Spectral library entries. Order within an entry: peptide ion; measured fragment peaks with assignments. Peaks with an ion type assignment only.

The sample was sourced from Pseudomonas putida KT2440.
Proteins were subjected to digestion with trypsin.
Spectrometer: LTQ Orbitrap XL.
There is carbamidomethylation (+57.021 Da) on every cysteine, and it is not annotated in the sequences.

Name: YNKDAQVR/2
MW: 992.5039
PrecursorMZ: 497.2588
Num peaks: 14
84.081 7 immonium K-NH3
136.076 100 immonium Y
175.119 22 y1
261.088 6 b2-NH3
278.114 5 b2
350.192 3 y6-NH3^2
358.705 26 y6^2
407.214 7 y7-NH3^2
415.728 36 y7^2
473.284 33 y4
488.745 32 precursor-NH3^2
588.311 64 y5
716.404 46 y6
830.447 3 y7
Estimated confidence: very high

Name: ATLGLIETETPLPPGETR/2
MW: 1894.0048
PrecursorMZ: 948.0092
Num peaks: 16
276.166 7 y2
343.197 17 b4
428.288 15 a5
438.272 20 b5-H2O
456.281 26 b5
551.357 6 b6-H2O
559.283 3 y5
569.366 3 b6
656.335 100 y6
866.471 76 y8
967.519 40 y9
1096.560 19 y10
1197.613 33 y11
1308.638 6 y12-H2O
1326.652 57 y12
1439.730 33 y13
Estimated confidence: very high